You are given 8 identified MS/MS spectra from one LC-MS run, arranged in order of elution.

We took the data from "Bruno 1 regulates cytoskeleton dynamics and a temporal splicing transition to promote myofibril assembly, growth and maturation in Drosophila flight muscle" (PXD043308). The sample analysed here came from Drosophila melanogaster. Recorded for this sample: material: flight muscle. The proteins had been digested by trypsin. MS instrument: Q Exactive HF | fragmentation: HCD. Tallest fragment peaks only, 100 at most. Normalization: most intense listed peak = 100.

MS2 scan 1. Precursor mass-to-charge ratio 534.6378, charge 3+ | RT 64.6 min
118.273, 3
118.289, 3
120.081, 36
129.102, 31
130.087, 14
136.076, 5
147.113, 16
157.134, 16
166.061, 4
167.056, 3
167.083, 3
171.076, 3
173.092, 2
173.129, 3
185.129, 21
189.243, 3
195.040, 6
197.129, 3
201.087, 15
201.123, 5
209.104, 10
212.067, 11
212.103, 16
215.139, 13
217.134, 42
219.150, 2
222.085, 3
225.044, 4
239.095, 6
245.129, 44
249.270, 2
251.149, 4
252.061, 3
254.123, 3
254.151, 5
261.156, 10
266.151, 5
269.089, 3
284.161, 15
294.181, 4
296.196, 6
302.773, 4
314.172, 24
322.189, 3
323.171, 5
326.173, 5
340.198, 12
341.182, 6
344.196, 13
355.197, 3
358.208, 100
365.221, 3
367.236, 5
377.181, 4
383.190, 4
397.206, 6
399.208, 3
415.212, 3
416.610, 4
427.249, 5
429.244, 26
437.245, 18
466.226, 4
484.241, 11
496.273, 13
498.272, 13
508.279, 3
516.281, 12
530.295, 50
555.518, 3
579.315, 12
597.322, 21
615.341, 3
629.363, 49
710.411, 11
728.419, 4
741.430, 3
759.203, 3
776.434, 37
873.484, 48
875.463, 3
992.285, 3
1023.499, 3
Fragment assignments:
y1 +K: 147.113
y2 +N: 261.156
y3 +P: 358.208
y4 +A: 429.244
y5 +T: 530.295
y6 +V: 629.363
y7 +F: 776.434
y8 +P: 873.484
y8++: 437.245
b2 +IA: 185.129
b3 +E: 314.172
b6 +LTS: 615.341
b7 +L: 728.419
y1-H2O: 129.102
y1-NH3: 130.087
y3-H2O: 340.198
y3-NH3: 341.182
y11-NH3++: 579.315
b6-H2O: 597.322
b7-H2O: 710.411
a2: 157.134
int(TA): 173.092
int(SL-CO): 173.129
int(LT-H2O): 197.129
int(AE): 201.087
int(SL): 201.123
int(PN): 212.103
int(LT): 215.139
int(PF-CO): 217.134
int(PF): 245.129
int(PFV): 344.196
int(PFVTA): 516.281
Imm-F: 120.081
Candidate sequences:
1) IAELTSLPFVTAPNK via the M+1 peak (high, 99%)
Chemical formula: C74H121N17O22
Calculated monoisotopic mass: 1599.8872 Da
Share of listed intensity explained: 76%
Bond coverage: 11 of 14
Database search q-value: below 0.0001

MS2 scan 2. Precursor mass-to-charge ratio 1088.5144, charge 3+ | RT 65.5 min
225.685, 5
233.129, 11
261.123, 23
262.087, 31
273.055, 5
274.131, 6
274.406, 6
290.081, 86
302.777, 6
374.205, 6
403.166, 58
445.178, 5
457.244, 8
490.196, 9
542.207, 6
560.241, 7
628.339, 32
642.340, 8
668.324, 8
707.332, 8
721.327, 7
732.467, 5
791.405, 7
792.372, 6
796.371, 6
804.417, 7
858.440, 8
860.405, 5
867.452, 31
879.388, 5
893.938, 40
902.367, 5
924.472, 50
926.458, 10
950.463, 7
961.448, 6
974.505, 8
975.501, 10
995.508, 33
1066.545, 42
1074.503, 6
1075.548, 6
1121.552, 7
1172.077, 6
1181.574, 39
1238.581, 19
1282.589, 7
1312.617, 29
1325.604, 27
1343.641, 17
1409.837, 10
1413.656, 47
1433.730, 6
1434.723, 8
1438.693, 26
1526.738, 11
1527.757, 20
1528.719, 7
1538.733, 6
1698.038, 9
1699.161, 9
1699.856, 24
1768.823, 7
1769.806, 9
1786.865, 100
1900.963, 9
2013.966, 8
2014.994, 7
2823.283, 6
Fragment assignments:
y5: 642.340
y7 +PQ: 867.452
y8 +G: 924.472
y9 +A: 995.508
y10 +A: 1066.545
y11 +D: 1181.574
y12 +M: 1312.617
y13 +T: 1413.656
y13++: 707.332
y14 +L: 1526.738
y16 +PY: 1786.865
y16++: 893.938
y18 +NL: 2013.966
y20++ +DI: 1121.552
y21++ +T: 1172.077
y24++ +SQQ: 1343.641
b2 +C(+57.02)E: 290.081
b3 +L: 403.166
b4 +S: 490.196
b8-H2O: 902.367
a2: 262.087
int(PY-CO): 233.129
int(PY): 261.123
int(LPY): 374.205
int(PYLTMD): 721.327
Candidate sequences:
1) C(+57.02)ELSSSQQTDINLPYLTMDAAGPQHMNLK via the M+1 peak (high, 99%)
Chemical formula: C137H220N38O48S3
Calculated monoisotopic mass: 3261.5104 Da
Share of listed intensity explained: 63%
Bond coverage: 17 of 28
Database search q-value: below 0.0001

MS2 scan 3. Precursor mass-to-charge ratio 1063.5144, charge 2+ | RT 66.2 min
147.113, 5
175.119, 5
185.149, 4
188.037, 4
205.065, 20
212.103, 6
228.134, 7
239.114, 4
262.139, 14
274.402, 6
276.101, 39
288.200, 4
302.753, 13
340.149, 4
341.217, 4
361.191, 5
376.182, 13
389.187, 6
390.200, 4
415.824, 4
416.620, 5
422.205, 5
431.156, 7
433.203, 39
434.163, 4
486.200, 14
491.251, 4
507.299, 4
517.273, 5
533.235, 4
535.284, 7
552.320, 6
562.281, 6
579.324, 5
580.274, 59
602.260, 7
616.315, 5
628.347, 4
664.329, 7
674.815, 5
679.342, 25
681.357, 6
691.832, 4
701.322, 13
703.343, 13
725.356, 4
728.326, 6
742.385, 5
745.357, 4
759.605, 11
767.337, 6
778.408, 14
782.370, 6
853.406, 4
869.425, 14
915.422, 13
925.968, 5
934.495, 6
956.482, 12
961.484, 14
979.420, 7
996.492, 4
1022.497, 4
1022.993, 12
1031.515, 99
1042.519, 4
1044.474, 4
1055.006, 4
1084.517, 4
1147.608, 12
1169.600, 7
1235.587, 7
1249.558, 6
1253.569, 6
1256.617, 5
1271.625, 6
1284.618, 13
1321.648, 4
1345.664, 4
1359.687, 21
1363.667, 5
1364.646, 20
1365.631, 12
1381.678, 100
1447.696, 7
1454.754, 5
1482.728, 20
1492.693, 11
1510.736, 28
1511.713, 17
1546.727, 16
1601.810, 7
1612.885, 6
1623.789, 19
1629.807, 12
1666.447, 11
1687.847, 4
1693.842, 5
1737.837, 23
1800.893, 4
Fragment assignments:
y1 +K: 147.113
y2 +D: 262.139
y3 +N: 376.182
y4 +G: 433.203
y5 +F: 580.274
y6 +V: 679.342
y7 +V: 778.408
y9 +GV: 934.495
y11 +NV: 1147.608
y12 +D(+21.98): 1284.618
y13 +P: 1381.678
y14 +E: 1510.736
y15 +L: 1623.789
y16 +N: 1737.837
y16++: 869.425
y17++ +L: 925.968
y18++ +A: 961.484
b2 +GM(+15.99): 205.065
b3 +A: 276.101
b4 +L: 389.187
b6 +NL: 616.315
b7 +E: 745.357
b9 +PD(+21.98): 979.420
b12 +NVG: 1249.558
b14 +VV: 1447.696
b15 +V: 1546.727
b16 +F: 1693.842
y13-H2O: 1363.667
y13-NH3: 1364.646
y14-H2O: 1492.693
b3-CH4SO: 212.103
b5-NH3: 486.200
b7-CH4SO: 681.357
b7-NH3: 728.326
b9-CH4SO: 915.422
b18-CH4SO: 1800.893
a4: 361.191
precursor-CH4SO++: 1031.515
precursor-NH3++: 1055.006
int(LN): 228.134
int(LNL): 341.217
Candidate sequences:
1) GM(+15.99)ALNLEPDNVGVVVFGNDK and a sodium ion in place of a proton (+21.982 Da), position not fixed by the fragments (fairly high, 90%)

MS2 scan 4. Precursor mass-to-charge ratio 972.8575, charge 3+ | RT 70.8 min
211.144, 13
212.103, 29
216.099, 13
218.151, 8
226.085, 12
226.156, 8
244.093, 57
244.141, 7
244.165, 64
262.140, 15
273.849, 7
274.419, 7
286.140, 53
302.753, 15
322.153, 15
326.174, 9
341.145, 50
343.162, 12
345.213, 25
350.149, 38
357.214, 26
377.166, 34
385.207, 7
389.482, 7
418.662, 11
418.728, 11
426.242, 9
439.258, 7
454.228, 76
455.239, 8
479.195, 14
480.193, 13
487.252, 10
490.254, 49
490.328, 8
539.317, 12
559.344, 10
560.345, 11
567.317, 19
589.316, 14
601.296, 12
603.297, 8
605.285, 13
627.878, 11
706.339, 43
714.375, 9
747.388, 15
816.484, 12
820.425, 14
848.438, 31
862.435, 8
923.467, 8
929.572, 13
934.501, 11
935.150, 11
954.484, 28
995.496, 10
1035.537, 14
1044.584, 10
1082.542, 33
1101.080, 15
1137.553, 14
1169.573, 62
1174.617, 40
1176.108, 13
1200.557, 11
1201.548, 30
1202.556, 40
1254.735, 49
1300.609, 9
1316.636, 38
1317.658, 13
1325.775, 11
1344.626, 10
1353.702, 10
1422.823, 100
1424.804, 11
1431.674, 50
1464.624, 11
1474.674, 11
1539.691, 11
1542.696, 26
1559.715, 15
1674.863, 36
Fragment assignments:
y2 +PK: 244.165
y3 +T: 345.213
y5 +TL: 559.344
y8 +SAV: 816.484
y9 +L: 929.572
y10 +D: 1044.584
y12 +PL: 1254.735
y12++: 627.878
y13 +A: 1325.775
y14 +P: 1422.823
y21++: 1101.080
y22++ +F: 1174.617
b2 +LP: 211.144
b4 +NE: 454.228
b5 +I: 567.317
b6 +F: 714.375
b11: 1201.548
y2-H2O: 226.156
y18-NH3++: 934.501
a5: 539.317
int(PLD): 326.174
int(PNE): 341.145
int(PLDL): 439.258
int(PNEIF): 601.296
y5 isotope: 560.345
b11 isotope: 1202.556
Candidate sequences:
1) LPNEIFMQGNGYKPAPLDLSAVTLTPK via the M+2 peak (high, 99%)
Chemical formula: C133H212N32O39S
Calculated monoisotopic mass: 2913.5310 Da
Share of listed intensity explained: 38%
Bond coverage: 14 of 26
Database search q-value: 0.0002

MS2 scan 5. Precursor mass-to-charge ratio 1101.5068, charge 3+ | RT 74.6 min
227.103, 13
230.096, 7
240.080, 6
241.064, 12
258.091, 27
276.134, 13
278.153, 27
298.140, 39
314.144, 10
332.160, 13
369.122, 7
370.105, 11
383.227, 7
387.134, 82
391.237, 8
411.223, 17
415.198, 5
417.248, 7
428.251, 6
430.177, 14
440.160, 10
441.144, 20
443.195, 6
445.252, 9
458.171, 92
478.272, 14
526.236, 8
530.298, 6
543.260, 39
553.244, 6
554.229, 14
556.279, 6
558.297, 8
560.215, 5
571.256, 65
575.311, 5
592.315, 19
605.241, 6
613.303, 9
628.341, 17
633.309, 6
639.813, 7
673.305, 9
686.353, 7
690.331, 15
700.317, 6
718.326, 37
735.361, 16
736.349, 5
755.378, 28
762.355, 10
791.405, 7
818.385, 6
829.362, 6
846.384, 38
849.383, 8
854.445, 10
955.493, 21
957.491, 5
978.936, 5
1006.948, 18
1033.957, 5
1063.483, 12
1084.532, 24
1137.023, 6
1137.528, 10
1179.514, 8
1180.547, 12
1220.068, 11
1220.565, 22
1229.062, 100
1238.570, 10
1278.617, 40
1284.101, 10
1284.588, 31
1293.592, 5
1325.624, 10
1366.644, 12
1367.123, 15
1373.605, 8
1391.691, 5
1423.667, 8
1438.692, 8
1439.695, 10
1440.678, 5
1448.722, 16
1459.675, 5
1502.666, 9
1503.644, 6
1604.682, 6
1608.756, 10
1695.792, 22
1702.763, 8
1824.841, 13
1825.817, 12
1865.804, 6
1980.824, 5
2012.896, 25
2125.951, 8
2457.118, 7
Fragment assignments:
y2 +MK: 278.153
y3 +I: 391.237
y4 +S: 478.272
y5 +N: 592.315
y6 +Y: 755.378
y7 +V: 854.445
y8 +T: 955.493
y9 +E: 1084.532
y10 +H(+57.02): 1278.617
y10++: 639.813
y11 +I: 1391.691
y12 +G: 1448.722
y13 +C(+57.02): 1608.756
y14 +S: 1695.792
y15 +E: 1824.841
y17 +GM: 2012.896
y17++: 1006.948
y18 +L: 2125.951
y18++: 1063.483
y19++ +F: 1137.023
y20++ +S: 1180.547
y21 +P: 2457.118
y21++: 1229.062
y23++ +FQ: 1366.644
b2 +C(+57.02)P: 258.091
b3 +E: 387.134
b4 +A: 458.171
b5 +L: 571.256
b6 +F: 718.326
b7 +Q: 846.384
y21-H2O++: 1220.068
y21-NH3++: 1220.565
y22-H2O++: 1284.101
y22-NH3++: 1284.588
b2-H2O: 240.080
b3-H2O: 369.122
b4-H2O: 440.160
b5-H2O: 553.244
b6-H2O: 700.317
b7-NH3: 829.362
a2: 230.096
a4: 430.177
a5: 543.260
a6: 690.331
a7: 818.385
int(PE): 227.103
int(FQ): 276.134
int(PEA): 298.140
int(PSF): 332.160
int(PEAL): 411.223
int(PEALF): 558.297
int(PSFLGM): 633.309
int(PEALFQ): 686.353
y19++ isotope: 1137.528
Candidate sequences:
1) C(+57.02)PEALFQPSFLGMESC(+57.02)GIH(+57.02)ETVYNSIMK (fairly high, 90%)
Chemical formula: C144H220N36O45S4
Calculated monoisotopic mass: 3301.4916 Da
Error: +2.1 ppm
Share of listed intensity explained: 75%
Bond coverage: 24 of 27
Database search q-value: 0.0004

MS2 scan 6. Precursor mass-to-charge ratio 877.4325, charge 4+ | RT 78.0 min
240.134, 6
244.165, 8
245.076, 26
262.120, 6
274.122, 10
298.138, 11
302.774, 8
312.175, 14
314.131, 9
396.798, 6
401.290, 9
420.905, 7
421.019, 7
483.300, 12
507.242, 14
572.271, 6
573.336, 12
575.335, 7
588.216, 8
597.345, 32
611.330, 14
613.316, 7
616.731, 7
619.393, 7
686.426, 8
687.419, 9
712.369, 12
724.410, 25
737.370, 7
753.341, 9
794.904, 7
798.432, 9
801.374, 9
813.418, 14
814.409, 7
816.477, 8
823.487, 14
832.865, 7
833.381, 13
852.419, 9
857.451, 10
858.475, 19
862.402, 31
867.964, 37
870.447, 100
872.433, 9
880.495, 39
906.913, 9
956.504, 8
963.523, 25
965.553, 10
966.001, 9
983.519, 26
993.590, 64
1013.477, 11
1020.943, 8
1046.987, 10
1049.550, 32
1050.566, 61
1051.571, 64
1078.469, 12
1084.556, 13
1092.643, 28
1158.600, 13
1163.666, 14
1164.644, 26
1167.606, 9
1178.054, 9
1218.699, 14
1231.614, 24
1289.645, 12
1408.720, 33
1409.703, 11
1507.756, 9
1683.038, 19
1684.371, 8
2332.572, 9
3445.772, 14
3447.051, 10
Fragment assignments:
y2 +HR: 312.175
y5 +TAL: 597.345
y6 +D: 712.369
y7 +T: 813.418
y8 +G: 870.447
y9 +I: 983.519
y10 +T: 1084.556
y11 +M(+15.99): 1231.614
y15++: 832.865
y18++ +NDF: 1020.943
y19++ +D: 1078.469
b2 +FN: 262.120
b5 +VLH: 611.330
b6 +I: 724.410
b7 +V: 823.487
b8 +G: 880.495
b9 +L: 993.590
b10 +V: 1092.643
b11++ +G: 575.335
y8-H2O: 852.419
y11-CH4SO: 1167.606
b12-H2O: 1218.699
precursor-H2O++++: 872.433
Candidate sequences:
1) FNVLHIVGLVGSIDNDFC(+57.02)GTDM(+15.99)TIGTDTALHR via the M+2 peak (high, 98%)
Chemical formula: C151H238N42O50S2
Calculated monoisotopic mass: 3503.6813 Da
Share of listed intensity explained: 39%
Bond coverage: 19 of 31
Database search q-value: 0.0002

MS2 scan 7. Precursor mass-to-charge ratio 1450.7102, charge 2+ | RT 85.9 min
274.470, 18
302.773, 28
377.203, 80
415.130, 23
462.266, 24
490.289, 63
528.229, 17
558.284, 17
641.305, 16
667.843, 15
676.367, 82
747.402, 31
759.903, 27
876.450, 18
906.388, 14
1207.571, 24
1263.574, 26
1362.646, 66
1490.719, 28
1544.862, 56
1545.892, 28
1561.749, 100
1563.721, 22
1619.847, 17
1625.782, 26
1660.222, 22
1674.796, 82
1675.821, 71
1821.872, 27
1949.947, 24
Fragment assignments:
y3 +TEK: 377.203
y4 +I: 490.289
y5 +W: 676.367
y6 +A: 747.402
y7 +E: 876.450
y10 +EEE: 1263.574
y11 +V: 1362.646
y12 +Q: 1490.719
y13 +A: 1561.749
y14 +L: 1674.796
y15 +F: 1821.872
y16 +Q: 1949.947
b5: 558.284
b6-H2O: 641.305
b10-H2O: 1207.571
Candidate sequences:
1) LDESLTYQQFLAQVEEEEAWITEK via the M+1 peak (high, 98%)
Chemical formula: C130H195N29O46
Calculated monoisotopic mass: 2898.3811 Da
Share of listed intensity explained: 63%
Bond coverage: 13 of 23
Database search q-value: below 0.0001

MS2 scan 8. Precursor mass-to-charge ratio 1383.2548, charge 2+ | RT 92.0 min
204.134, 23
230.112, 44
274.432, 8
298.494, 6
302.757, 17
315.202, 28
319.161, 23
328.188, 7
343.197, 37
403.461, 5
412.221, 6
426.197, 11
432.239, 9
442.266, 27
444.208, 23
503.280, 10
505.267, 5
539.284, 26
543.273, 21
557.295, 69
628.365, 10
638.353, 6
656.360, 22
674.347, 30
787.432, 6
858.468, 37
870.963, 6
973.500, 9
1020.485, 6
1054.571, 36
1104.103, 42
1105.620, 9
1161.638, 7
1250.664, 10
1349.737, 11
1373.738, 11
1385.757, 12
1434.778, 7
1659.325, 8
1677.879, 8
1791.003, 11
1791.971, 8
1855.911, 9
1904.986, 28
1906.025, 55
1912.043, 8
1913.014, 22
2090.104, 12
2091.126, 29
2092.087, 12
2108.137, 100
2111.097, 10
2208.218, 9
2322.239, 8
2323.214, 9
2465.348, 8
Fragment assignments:
y2 +GK: 204.134
y3 +D: 319.161
y5 +AI: 503.280
y7 +GN: 674.347
y8 +L: 787.432
y9 +A: 858.468
y10 +D: 973.500
y21: 2108.137
y21++: 1054.571
y22++ +V: 1104.103
y23 +D: 2322.239
b3 +TGA: 230.112
b4 +I: 343.197
b5 +V: 442.266
b6 +D: 557.295
b7 +V: 656.360
b18: 1791.003
b19 +D: 1906.025
y21-H2O: 2090.104
y21-NH3: 2091.126
b6-H2O: 539.284
b7-H2O: 638.353
a4: 315.202
a7: 628.365
precursor-NH3++: 1373.738
int(IVD): 328.188
Candidate sequences:
1) TGAIVDVPVGDELLGRVVDALGNAIDGK via the M+2 peak (high, 99%)
Chemical formula: C120H203N33O41
Calculated monoisotopic mass: 2762.4814 Da
Share of listed intensity explained: 69%
Bond coverage: 12 of 27
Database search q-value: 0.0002